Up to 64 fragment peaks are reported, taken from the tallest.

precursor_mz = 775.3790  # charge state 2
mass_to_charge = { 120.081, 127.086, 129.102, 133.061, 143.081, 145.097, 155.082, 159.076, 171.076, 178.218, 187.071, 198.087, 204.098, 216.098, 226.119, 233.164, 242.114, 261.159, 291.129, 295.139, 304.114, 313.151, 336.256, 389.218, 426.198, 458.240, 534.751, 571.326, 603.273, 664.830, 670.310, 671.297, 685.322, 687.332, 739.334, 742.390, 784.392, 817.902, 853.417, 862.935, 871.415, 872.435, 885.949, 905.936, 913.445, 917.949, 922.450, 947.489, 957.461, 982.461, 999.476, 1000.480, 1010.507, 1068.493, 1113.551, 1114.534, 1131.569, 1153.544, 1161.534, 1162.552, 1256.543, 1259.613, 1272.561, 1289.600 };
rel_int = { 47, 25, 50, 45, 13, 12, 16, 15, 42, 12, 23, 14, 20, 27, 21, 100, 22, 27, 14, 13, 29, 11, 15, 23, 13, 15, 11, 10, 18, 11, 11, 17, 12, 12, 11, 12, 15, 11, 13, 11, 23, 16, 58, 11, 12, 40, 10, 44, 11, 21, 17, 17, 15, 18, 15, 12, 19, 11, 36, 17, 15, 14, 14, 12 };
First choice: FIQSLKDDPSQSAN
Assignment confidence: confident
Modified residues: none; Molecular formula: C66H104N18O25; Calculated monoisotopic mass: 1548.7420 Da; Precursor error: +0.9 ppm; Bond coverage: 7 of 13; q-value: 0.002; From protein: Immunoglobulin G-binding protein A (spa, P38507); Organism: Staphylococcus aureus; Measured neutral mass: 1548.743 Da; Order not fixed by the main ion series: F1-I2, S4-D8, P9-S10
Fragment annotation:
133.061  y1
204.098  y2
291.129  y3
603.273  y6
1161.534  y11
1289.600  y12
261.159  b2
389.218  b3
947.489  b8
1131.569  b10
187.071  y2-NH3
1272.561  y12-NH3
458.240  b4-H2O
571.326  b5-H2O
1113.551  b10-H2O
1114.534  b10-NH3
664.830  b12-H2O 2+
233.164  a2
295.139  int. PSQ-H2O
313.151  int. PSQ
120.081  imm(F)

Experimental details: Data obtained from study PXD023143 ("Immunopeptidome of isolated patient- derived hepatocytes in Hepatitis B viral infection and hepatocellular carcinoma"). Sample species: Homo sapiens. Experimental condition: extract: HLA-I bound peptides (immunoprecipitation). The analysis was done without digesting the sample with a protease. Instrument used: Orbitrap Fusion Lumos. Fragmentation used: HCD.